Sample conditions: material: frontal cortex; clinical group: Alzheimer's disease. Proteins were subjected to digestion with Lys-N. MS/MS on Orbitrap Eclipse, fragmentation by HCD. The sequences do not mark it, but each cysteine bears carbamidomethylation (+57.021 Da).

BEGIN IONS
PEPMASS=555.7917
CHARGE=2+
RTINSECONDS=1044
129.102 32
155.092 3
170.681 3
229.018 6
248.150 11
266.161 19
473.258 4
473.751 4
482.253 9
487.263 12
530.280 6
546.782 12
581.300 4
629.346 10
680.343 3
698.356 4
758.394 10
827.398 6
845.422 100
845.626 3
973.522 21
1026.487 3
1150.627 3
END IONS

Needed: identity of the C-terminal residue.
F = phenylalanine.

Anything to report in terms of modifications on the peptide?
No, nothing to report.

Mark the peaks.
y4+ at 530.280, y5+ at 629.346, y6+ at 758.394, y7+ at 845.422, y8+ at 973.522, y8++ at 487.263, b2+ at 266.161, b5+ at 581.300, b8++ at 473.258, b2-H2O+ at 248.150, p-H2O++ at 546.782

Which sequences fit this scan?
1. HKSEVAHRF (prob. 99%)

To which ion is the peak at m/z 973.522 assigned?
The peak at m/z 973.522 is assigned to y8+, which represents the last 8 residues (KSEVAHRF), charge 1+.

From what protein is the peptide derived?
Albumin (ALB, P02768), residues 27 to 35.